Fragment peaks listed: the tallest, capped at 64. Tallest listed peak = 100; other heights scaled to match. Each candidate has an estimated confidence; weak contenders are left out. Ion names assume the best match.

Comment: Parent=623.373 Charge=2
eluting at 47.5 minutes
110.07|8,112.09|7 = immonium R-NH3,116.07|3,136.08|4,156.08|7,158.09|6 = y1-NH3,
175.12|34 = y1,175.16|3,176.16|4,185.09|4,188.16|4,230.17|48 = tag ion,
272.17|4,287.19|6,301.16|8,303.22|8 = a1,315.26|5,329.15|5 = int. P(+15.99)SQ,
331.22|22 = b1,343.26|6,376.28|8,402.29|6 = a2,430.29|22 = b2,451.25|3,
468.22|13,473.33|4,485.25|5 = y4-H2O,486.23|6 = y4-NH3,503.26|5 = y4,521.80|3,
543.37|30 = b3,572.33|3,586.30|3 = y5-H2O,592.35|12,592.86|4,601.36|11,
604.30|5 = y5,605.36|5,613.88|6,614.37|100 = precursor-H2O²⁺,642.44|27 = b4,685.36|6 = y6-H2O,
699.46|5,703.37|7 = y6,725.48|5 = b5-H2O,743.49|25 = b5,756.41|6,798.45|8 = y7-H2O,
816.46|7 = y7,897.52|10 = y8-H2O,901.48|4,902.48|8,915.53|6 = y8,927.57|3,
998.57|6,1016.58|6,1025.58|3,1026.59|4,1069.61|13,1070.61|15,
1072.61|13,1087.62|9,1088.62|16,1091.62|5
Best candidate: (+229.16)-TVIVTP(+15.99)SQR
Probability correct: 0.55
Measured neutral mass: 1244.731 Da

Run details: The material is from Mus musculus. FACS-sorted Lin- Sca1- Kit+ cells; RIPA lysis, methanol-chloroform precipitation, TCEP/iodoacetamide, trypsin; TMT 6-plex labelling, offline C18 reversed-phase fractionation into 10 pools; nanoLC C18, Q Exactive Plus, top-20 DDA HCD. The sample: material: bone marrow myeloid progenitor cells (Lineage- Sca1- Kit+); genotypes mixed: control (Elp3 floxed) and Elp3-deficient (Elp3 floxed vav-iCre), 3 each. The enzyme used for digestion was trypsin.